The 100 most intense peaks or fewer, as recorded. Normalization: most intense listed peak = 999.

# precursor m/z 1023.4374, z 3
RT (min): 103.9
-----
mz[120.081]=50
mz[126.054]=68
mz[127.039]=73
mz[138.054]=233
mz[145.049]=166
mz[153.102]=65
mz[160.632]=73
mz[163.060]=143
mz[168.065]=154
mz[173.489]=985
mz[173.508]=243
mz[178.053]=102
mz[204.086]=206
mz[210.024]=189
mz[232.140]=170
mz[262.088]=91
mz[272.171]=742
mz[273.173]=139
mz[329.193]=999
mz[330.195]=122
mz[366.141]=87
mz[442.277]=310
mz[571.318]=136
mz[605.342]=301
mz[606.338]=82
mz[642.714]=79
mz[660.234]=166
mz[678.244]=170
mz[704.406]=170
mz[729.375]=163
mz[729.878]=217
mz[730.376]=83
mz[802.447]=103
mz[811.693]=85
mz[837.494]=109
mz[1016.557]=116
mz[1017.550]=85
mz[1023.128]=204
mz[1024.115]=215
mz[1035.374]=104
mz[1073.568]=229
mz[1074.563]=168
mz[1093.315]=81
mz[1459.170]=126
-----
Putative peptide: TC[Carbamidomethyl]ETGEPMEAETC[Carbamidomethyl]DPGTEGPSQVYLPGR
Match confidence: good
Modified residues: carbamidomethylation on C2 and carbamidomethylation on C13; Elemental formula: C125H194N34O50S3; Precursor mass error: +1.9 ppm; Matched intensity: 42%; Bonds covered: 11 of 27; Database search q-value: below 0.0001; Source protein: Glutamate-rich WD repeat-containing protein 1 (Grwd1, Q810D6)
Explained peaks: 232.140 is y2 | 329.193 is y3 | 442.277 is y4 | 605.342 is y5 | 704.406 is y6 | 1016.557 is y9 | 1073.568 is y10 | 729.375 is y14²⁺ | 262.088 is b2 | 678.244 is b6 | 1035.374 is b9 | 660.234 is b6-H2O | 330.195 is y3+i | 729.878 is y14²⁺+i | 730.376 is y14²⁺+2i | 1074.563 is y10+i

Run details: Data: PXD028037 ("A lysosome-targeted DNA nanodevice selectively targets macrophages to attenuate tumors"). Organism(s): Mus musculus. The proteins were cleaved with trypsin. Instrument used: Orbitrap Fusion Lumos. Fragmentation used: HCD.